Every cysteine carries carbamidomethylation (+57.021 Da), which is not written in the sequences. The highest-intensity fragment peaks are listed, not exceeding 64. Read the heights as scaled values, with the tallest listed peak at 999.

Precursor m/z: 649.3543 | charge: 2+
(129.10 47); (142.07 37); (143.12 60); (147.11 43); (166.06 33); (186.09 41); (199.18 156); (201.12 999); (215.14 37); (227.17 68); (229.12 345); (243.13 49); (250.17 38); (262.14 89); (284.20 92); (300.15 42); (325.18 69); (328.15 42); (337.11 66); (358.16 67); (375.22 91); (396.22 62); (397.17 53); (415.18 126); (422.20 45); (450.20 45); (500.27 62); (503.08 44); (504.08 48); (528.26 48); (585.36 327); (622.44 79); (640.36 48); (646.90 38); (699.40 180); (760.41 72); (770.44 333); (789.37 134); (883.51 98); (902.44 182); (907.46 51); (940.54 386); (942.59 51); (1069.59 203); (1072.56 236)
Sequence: DLEGLANPIIS[Formyl]K
Posterior probability: 0.90
Close rivals: none
PTMs: formylation on S11 | Formula: C57H96N14O20 | Theoretical neutral mass: 1296.6925 Da | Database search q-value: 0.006 | Protein's organism: Caenorhabditis elegans
Fragment ions: a2+ (201.12); y9+ (940.54); b2+ (229.12); y7+ (770.44); y5+ (585.36); y10+ (1069.59); y6+ (699.40); internal II-CO (199.18); b4+ (415.18); y8+ (883.51); y3+ (375.22); y2+ (262.14); internal NPI (325.18); internal II (227.17); b3+ (358.16); a5+ (500.27); internal LANP (396.22); b4-H2O+ (397.17); internal LE (243.13); b5+ (528.26); y1-H2O+ (129.10); y1+ (147.11); internal LEG (300.15); internal AN (186.09); internal LE-CO (215.14)

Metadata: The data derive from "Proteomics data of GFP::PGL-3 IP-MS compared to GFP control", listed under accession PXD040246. The sample comes from Caenorhabditis elegans. Conditions of this sample: material: embryos; treatment: heat stress (26 °C); extract: GFP-Trap immunoprecipitation. Protease: trypsin. MS/MS on Orbitrap Exploris 480, fragmentation by HCD.